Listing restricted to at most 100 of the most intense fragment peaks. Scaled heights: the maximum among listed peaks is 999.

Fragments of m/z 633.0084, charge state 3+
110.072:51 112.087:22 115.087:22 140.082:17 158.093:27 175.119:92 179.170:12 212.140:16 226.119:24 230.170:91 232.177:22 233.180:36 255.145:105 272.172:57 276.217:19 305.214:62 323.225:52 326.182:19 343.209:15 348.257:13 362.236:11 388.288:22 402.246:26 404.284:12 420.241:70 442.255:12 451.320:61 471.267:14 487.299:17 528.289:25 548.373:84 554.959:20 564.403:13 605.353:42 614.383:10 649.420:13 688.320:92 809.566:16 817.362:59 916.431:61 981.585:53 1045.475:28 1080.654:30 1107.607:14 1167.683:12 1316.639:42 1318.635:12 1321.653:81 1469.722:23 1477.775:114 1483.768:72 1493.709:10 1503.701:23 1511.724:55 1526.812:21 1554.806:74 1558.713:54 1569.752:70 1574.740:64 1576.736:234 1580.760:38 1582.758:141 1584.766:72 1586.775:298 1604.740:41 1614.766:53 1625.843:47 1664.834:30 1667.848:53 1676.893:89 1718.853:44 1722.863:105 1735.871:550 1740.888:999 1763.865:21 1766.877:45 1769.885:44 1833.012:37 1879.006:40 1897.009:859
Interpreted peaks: 175.119 -> y1 | 272.172 -> y2 | 343.209 -> y3 | 471.267 -> y5 | 528.289 -> y6 | 688.320 -> y7 | 817.362 -> y8 | 916.431 -> y9 | 1045.475 -> y10 | 1477.775 -> y11 | 420.241 -> b1 | 981.585 -> b3 | 1080.654 -> b4 | 605.353 -> b5++ | 1483.768 -> b8 | 1554.806 -> b9 | 1625.843 -> b10 | 158.093 -> y1-NH3 | 255.145 -> y2-NH3 | 326.182 -> y3-NH3 | 1526.812 -> a9 | 1897.009 -> precursor | 112.087 -> R-NH3 immonium | 305.214 -> tag ion
Best match: [+304.2071]-DK[+304.2071]EVEC[+57.0215]GGAAPR (0.99)
Modified residues: a TMTpro tag on the N-terminus, a TMTpro tag on K2 and carbamidomethylation on C6
Molecular formula: C67[13C]14H135N19[15N]4O26S
Error: +0.7 ppm
Backbone bonds with an ion: 11 of 11
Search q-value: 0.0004
Protein: YLP motif-containing protein 1 (YLPM1, A0A9F2NBA4)
Position in protein: 1857-1868
Order not shown by the fragments: none

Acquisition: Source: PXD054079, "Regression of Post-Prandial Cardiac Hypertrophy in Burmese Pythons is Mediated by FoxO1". The biological source of the sample is Python bivittatus. Conditions of this sample: material: heart ventricle tissue; mixed: pooled feeding timepoints (TMT multiplex). Cleavage enzyme: trypsin. The spectra were recorded on Q Exactive HF-X. Charge deconvolution was applied to those fragments whose charge was readable.